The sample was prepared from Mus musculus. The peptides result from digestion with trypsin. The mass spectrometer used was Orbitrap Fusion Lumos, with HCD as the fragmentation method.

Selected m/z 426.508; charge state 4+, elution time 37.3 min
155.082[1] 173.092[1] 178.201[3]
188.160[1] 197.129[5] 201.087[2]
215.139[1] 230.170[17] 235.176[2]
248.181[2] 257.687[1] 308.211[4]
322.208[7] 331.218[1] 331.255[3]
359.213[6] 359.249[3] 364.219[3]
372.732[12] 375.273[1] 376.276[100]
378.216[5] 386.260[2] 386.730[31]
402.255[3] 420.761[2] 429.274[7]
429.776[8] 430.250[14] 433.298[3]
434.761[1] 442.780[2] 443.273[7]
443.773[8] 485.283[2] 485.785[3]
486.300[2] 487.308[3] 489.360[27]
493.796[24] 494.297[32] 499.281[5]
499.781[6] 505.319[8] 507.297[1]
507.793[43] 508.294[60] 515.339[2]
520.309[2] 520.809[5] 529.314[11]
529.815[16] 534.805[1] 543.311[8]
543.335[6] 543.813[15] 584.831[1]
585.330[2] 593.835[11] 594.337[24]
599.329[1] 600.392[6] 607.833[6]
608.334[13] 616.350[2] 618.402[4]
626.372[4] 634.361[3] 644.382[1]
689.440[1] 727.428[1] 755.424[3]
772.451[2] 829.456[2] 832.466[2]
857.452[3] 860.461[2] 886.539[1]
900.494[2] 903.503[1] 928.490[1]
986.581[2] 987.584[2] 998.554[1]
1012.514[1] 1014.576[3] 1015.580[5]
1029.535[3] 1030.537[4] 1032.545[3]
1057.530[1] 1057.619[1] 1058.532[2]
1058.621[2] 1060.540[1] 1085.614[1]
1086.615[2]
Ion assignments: 376.28 [y1] | 489.36 [y2] | 618.40 [y3] | 689.44 [y4] | 257.69 [b2++] | 322.21 [b3++] | 215.14 [b3+++] | 772.45 [b4] | 386.73 [b4++] | 443.27 [b5++] | 1014.58 [b6] | 507.79 [b6++] | 1085.61 [b7] | 543.31 [b7++] | 607.83 [b8++] | 359.25 [y1-NH3] | 600.39 [y3-H2O] | 755.42 [b4-NH3] | 378.22 [b4-NH3++] | 434.76 [b5-NH3++] | 499.28 [b6-NH3++] | 986.58 [a6] | 1057.62 [a7] | 616.35 [internal-K[TMT6plex]EE] | 230.17 [whole tag]
Rank 1: RK[TMT6plex]EEIEAEIK[TMT6plex]
Confidence in the match: 99%
Modifications: a TMT 6/10/11-plex tag on K2 and a TMT 6/10/11-plex tag on K10 | Monoisotopic mass: 1702.0031 Da | Matched intensity: 42% | Backbone bonds with an ion: 8 of 9 | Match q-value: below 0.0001 | Species: Mus musculus | Precursor neutral mass: 1702.003 Da